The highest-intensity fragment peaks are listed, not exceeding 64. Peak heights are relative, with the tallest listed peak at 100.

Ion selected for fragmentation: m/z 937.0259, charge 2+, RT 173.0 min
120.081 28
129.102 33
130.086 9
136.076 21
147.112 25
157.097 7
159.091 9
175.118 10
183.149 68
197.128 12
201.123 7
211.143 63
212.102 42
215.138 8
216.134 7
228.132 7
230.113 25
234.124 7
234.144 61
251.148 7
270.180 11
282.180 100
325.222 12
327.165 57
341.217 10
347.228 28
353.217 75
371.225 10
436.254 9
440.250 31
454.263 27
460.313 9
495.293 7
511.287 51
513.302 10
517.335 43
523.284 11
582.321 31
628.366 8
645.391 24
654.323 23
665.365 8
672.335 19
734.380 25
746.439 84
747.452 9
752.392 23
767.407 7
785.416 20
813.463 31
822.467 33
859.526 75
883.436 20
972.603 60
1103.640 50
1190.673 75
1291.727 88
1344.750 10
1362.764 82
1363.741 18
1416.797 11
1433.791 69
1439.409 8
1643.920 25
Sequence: (carb)-SVPLAATSMLITQGLISK
Confidence in the match: 99%
Mods: carbamylation on the N-terminus; Theoretical neutral mass: 1872.0390 Da; Bonds covered: 16 of 17; Taxon: Homo sapiens; Order not shown by the fragments: S1-V2
Marked peaks: {"129.102": "y1-H2O", "130.086": "y1-NH3", "147.112": "y1", "183.149": "PL-CO internal", "197.128": "VP internal", "201.123": "IS internal", "211.143": "PL internal", "212.102": "b2-H2O", "215.138": "IT internal", "216.134": "y2-H2O", "230.113": "b2", "234.144": "y2", "282.180": "PLA internal", "327.165": "b3", "347.228": "y3", "353.217": "PLAA internal", "371.225": "GLIS internal", "440.250": "b4", "454.263": "PLAAT internal", "460.313": "y4", "511.287": "b5", "517.335": "y5", "582.321": "b6", "628.366": "y6-NH3", "645.391": "y6", "665.365": "b7-H2O", "746.439": "y7", "752.392": "b8-H2O", "813.463": "y16-H2O^2", "822.467": "y16^2", "859.526": "y8", "883.436": "b9-H2O", "972.603": "y9", "1103.640": "y10", "1190.673": "y11", "1291.727": "y12", "1344.750": "y13-H2O", "1362.764": "y13", "1433.791": "y14", "1643.920": "y16"}

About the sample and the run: The specimen is from Homo sapiens. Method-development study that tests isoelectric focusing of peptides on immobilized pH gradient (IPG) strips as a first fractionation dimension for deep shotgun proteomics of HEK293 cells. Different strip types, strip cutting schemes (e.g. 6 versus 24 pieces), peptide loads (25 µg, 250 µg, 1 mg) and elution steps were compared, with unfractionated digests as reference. The sample: run type: fraction series; strain: HEK293; material: cells; dose: 1 mg peptide; fraction: 04. The digesting enzyme was trypsin. Ions fragmented via HCD.